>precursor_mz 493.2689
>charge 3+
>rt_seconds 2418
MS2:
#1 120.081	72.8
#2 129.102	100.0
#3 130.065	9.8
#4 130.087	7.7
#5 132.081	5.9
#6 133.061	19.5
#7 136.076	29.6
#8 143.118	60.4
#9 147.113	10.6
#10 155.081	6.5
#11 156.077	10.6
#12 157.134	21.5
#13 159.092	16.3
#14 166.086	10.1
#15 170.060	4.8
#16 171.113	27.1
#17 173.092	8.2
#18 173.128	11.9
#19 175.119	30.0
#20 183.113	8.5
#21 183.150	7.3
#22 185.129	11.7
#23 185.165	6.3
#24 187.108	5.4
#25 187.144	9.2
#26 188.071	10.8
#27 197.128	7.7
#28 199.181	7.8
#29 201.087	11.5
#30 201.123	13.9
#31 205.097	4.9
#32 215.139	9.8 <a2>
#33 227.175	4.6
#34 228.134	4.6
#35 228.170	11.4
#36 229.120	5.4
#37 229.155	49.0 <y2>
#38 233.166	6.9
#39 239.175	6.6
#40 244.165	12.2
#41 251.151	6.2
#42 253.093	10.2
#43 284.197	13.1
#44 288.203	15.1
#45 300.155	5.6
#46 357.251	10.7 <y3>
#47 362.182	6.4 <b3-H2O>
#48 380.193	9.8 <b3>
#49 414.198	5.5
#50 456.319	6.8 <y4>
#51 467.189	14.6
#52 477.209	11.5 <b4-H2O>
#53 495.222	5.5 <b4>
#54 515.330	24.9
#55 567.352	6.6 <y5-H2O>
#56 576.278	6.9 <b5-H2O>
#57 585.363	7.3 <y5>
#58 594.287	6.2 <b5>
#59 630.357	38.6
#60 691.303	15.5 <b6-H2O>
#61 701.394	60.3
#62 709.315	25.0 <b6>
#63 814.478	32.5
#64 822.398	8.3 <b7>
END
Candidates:
1. ELHDVDLAEVKPL - 99%
Modified residues: none
Calculated mass: 1476.7824 Da
Error: +1.7 ppm
Intensity explained: 18%
Cleavages seen: 9 of 12
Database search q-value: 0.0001
Taxon: Mus musculus
Residues the ladder does not order: E1-H3, P12-L13

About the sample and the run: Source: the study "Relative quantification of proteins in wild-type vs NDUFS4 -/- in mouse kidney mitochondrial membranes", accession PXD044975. Sample source (organism): Mus musculus. The study examines how loss of complex I subunit NDUFS4, in a mouse model of Leigh syndrome, affects complex I structure, assembly and function. This dataset gives label-free relative quantification of proteins in kidney mitochondrial membranes from wild-type and ndufs4 knockout littermates, with repeated injections of one sample per genotype. Experimental condition: material: kidney mitochondrial membranes; genotype: Ndufs4 knockout (-/-); health: Leigh syndrome model; time: age 4-5 weeks. The peptides come from proteins digested with trypsin. Acquisition details: instrument Q Exactive HF, fragmentation HCD.